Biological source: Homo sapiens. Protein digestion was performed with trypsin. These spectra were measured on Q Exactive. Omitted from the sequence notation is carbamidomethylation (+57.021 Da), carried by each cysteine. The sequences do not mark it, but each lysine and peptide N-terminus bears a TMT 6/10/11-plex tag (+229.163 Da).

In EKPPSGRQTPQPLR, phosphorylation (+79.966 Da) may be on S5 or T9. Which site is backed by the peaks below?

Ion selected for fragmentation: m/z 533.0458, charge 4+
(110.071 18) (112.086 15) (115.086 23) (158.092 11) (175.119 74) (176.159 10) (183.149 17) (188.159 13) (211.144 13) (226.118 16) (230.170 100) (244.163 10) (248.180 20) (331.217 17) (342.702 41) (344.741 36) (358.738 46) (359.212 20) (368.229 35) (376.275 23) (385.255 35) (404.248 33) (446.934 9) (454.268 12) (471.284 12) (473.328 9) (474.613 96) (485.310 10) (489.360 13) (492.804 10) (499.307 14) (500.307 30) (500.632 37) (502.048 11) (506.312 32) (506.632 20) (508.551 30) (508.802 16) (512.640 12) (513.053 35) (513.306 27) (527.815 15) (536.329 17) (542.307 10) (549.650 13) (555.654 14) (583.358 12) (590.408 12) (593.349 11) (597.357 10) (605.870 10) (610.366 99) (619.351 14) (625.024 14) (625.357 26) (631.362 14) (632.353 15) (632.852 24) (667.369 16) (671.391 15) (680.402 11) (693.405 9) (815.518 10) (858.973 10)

It is on T9, making the peptide EKPPSGRQT[Phospho]PQPLR. ion(s): b7+++ at 404.248, b5++ at 499.307 and b6++ at 527.815 | fits: T9 | does not fit: S5.

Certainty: very high
Peak labels: 112.086 [imm R-NH3]; 158.092 [y1-NH3]; 175.119 [y1]; 230.170 [cleaved tag]; 331.217 [a1]; 358.738 [b2++]; 359.212 [b1]; 368.229 [y3-NH3]; 385.255 [y3]; 404.248 [b7+++]; 446.934 [b8+++]; 499.307 [b5++]; 508.551 [prec-H3PO4++++]; 508.802 [prec-H3PO4++++ 13C]; 527.815 [b6++]; 597.357 [b7-NH3++]; 605.870 [b7++]; 610.366 [y5]; 693.405 [y6-H3PO4]